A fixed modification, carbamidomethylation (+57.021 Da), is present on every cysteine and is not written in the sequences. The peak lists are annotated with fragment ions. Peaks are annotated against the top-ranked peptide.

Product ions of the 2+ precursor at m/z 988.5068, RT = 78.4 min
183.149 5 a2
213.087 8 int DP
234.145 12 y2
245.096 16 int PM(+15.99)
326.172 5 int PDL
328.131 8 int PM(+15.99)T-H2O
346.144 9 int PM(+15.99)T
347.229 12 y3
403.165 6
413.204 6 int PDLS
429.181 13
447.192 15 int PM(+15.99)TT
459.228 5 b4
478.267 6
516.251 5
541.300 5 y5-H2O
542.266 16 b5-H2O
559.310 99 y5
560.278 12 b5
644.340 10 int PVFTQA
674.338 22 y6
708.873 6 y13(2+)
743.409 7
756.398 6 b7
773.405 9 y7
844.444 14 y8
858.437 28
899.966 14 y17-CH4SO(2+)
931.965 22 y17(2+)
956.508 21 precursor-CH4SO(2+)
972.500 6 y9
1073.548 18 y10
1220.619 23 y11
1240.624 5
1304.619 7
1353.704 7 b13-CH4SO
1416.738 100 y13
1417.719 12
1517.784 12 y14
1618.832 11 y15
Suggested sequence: IPM(+15.99)TTPVFTQAVDPDLSK
How sure: high, 99%
Mass error: +0.9 ppm; Matched intensity: 86%; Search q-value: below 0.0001; Protein: SOUL heme-binding family protein (KIW84_010657, A0A9D5BA31); Position in protein: 273-290; Protein's organism: Pisum sativum; Order not shown by the fragments: P2-M3, P6-V7, P14-D15, S17-K18

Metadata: The origin of the sample is Lathyrus oleraceus. Sample conditions: material: chloroplast membrane fraction; extract: sucrose gradient membrane fraction, in-gel tryptic digest. Digestion of the proteins employed trypsin. The peptides were measured on Orbitrap Eclipse.